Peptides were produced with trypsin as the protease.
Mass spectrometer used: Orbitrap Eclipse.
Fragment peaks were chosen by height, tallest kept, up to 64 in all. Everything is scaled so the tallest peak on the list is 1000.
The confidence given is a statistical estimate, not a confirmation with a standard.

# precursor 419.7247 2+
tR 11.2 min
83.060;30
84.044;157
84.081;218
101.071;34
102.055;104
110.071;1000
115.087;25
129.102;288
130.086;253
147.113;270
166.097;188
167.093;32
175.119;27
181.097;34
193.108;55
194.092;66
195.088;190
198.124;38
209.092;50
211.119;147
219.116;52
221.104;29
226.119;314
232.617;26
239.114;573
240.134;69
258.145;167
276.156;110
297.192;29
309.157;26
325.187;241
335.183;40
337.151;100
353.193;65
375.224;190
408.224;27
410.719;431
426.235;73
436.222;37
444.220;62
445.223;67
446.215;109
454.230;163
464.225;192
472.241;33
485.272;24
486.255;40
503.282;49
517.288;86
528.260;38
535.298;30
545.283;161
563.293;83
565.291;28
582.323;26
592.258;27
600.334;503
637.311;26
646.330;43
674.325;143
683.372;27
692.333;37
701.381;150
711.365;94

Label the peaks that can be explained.
imm(H) (110.071), b2 (239.114), y5 (600.334), precursor-18^2+ (410.719), internal PQ (226.119), y1-18 (129.102), y1 (147.113), y1-17 (130.086), internal PQV (325.187), imm(K-17) (84.081), b4 (464.225), y3 (375.224), y2-18 (258.145), internal PQVE (454.230), b5-18 (545.283), imm(E-18) (84.044), y6 (701.381), a2 (211.119), b6-18 (674.325), y2 (276.156), b4-18 (446.215), imm(E) (102.055), b5 (563.293), internal TPQV (426.235), y4 (503.282), y4-17 (486.255), internal PQ-28 (198.124), b6 (692.333), imm(Q) (101.071), a5 (535.298), b2-18 (221.104), y6-18 (683.372), b4^2+ (232.617), y5-18 (582.323), y4-18 (485.272)

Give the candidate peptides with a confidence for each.
HTPQVEK
Match confidence: 0.99

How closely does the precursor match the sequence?
+0.5 ppm, based on a calculated m/z of 419.7245.

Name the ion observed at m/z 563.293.
m/z 563.293 is labelled b5, which refers to the first 5 residues (HTPQV), charge 1+.

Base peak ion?
m/z 110.071 is labelled imm(H), which refers to the immonium ion of histidine.

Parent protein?
GYF domain-containing protein (KIW84_076767, A0A9D4VXE0, Pisum sativum), residues 121 to 127.